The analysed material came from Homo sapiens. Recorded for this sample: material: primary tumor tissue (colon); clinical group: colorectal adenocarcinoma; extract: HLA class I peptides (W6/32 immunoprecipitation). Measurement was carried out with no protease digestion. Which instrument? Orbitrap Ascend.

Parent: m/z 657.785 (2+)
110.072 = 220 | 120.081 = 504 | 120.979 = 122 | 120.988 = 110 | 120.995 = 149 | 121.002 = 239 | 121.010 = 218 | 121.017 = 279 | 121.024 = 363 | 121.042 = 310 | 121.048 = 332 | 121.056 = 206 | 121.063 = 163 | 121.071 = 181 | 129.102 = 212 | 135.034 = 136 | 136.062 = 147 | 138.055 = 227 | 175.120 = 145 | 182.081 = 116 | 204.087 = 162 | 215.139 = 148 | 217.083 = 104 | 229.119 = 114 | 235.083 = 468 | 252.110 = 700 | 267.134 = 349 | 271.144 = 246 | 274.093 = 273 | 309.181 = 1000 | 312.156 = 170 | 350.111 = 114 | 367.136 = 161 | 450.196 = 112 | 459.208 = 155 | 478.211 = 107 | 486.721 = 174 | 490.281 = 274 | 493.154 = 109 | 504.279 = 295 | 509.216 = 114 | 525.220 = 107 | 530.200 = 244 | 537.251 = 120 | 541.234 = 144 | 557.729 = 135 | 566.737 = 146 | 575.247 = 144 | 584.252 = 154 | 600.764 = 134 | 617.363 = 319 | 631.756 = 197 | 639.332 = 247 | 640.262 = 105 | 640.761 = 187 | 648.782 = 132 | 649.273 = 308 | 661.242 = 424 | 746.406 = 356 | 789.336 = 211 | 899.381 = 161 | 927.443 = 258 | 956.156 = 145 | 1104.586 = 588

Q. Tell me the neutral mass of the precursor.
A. The expression (m/z − 1.00728) × 2 evaluates to 1313.555 Da.

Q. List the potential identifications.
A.
- NHDYMKQMTF: 0.99

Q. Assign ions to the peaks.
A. H immonium 110.072; F immonium 120.081; b2-NH3 235.083; b2 252.110; y2 267.134; b3-NH3 350.111; b3 367.136; b7-H2O^2 450.196; b4 530.200; b9-NH3^2 566.737; b9^2 575.247; y9^2 600.764; precursor-H2O^2 648.782; precursor-NH3^2 649.273; b5 661.242; b6 789.336; b7-H2O 899.381